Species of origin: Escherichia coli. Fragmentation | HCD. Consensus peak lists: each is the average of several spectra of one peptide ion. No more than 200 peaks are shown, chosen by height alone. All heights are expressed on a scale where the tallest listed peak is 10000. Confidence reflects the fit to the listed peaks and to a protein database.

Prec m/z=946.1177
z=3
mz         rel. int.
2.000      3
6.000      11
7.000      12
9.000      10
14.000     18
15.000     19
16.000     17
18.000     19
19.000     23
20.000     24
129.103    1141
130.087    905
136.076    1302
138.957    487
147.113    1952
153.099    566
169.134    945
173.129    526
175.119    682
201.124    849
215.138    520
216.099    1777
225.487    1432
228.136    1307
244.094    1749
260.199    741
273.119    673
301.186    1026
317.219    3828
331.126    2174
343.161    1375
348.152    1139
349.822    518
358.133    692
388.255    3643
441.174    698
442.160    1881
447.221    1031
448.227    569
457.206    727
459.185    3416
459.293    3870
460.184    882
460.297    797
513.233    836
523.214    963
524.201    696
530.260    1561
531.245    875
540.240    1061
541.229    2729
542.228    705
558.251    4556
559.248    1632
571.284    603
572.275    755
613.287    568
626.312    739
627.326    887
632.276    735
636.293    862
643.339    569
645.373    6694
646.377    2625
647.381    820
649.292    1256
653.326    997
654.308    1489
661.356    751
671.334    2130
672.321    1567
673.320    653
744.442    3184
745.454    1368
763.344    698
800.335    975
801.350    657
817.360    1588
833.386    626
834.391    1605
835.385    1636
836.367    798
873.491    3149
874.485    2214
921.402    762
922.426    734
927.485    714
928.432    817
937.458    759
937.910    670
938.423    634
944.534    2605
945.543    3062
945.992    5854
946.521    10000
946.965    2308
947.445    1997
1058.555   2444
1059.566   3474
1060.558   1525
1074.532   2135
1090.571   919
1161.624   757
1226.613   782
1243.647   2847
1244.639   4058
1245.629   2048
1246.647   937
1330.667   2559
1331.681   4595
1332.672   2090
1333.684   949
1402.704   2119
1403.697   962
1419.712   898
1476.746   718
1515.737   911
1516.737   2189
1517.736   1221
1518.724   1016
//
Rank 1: TNDQVIYGNN(+0.98)SLN(+0.98)ASGQNAEVWAAGLK
Confidence: very low
Alternative assignments: TNDQVIYGN(+0.98)NSLN(+0.98)ASGQNAEVWAAGLK [very low]; TNDQVIYGNN(+0.98)SLNASGQN(+0.98)AEVWAAGLK [very low]; TNDQVIYGN(+0.98)NSLNASGQN(+0.98)AEVWAAGLK [very low]
Same sequence; the site is what is uncertain.
Labelled peaks under the best match: y(6) (645.373), b(5) (558.251), y(12) isotope (1244.639), y(5) (459.293), y(3) (317.219), y(4) (388.255), b(4) (459.185), y(7) (744.442), y(8) (873.491), y(12) (1243.647), b(5)-NH3 (541.229), y(6) isotope (646.377), y(13) (1330.667), y(10) (1058.555), y(8) isotope (874.485), y(15) (1516.737), b(3) (331.126), b(6) (671.334), y(12) 2nd isotope (1245.629), y(1) (147.113), b(4)-NH3 (442.160), b(2) (216.099), int(DQ) (244.094), b(7) isotope (835.385), b(5) isotope (559.248), b(7) (834.391), b(7)-NH3 (817.360), a(5) (530.260), b(6)-NH3 (654.308), int(DQV) (343.161), y(7) isotope (745.454), int(QV) (228.136), imm Y (136.076), y(15) isotope (1517.736), y(1)-H2O (129.103), b(5)-H2O (540.240), y(15) 2nd isotope (1518.724), b(6)-H2O (653.326), y(12) 3rd isotope (1246.647), y(1)-NH3 (130.087), b(4) isotope (460.184), int(SL) (201.124), y(6) 2nd isotope (647.381), y(5) isotope (460.297), y(12)-NH3 (1226.613), y(2) (260.199), int(NDQV) (457.206), y(9)-NH3 (927.485), b(5)-NH3 isotope (542.228), b(4)-H2O (441.174), int(NDQ) (358.133), int(SGQ) (273.119), int(IYGN) (448.227), a(6) (643.339), int(SL-CO) (173.129)